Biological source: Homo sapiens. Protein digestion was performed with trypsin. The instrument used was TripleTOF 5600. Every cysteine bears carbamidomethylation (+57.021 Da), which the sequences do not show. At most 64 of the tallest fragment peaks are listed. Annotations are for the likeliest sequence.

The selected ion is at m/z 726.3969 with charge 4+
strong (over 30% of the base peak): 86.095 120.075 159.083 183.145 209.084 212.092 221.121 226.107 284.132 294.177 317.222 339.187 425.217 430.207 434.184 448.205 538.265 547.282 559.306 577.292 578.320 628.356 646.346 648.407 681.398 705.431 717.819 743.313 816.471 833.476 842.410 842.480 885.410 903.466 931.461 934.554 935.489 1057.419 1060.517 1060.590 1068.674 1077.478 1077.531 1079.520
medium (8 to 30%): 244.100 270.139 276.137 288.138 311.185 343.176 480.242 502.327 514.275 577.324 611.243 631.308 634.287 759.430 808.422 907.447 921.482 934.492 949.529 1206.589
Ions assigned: 86.095 imm. L/I, 276.137 internal GFA, 317.222 y3, 547.282 b5-H2O, 646.346 b6-H2O, 648.407 y6, 705.431 y7, 759.430 b7-H2O, 816.471 b8-H2O, 833.476 y8, 842.480 b16^2, 934.554 y9, 935.489 b18^2
Candidate sequences: {"EPPQLVLGLHFLGPNAGEVTQGFALGIK": "90%"}
Calculated monoisotopic mass: 2901.5753 Da
Error: -5.8 ppm
Intensity explained: 23%
From protein: Thioredoxin reductase 2, mitochondrial (TXNRD2, Q9NNW7)
Order not shown by the fragments: E1-A16, G17-E18, F23-L25, G26-K28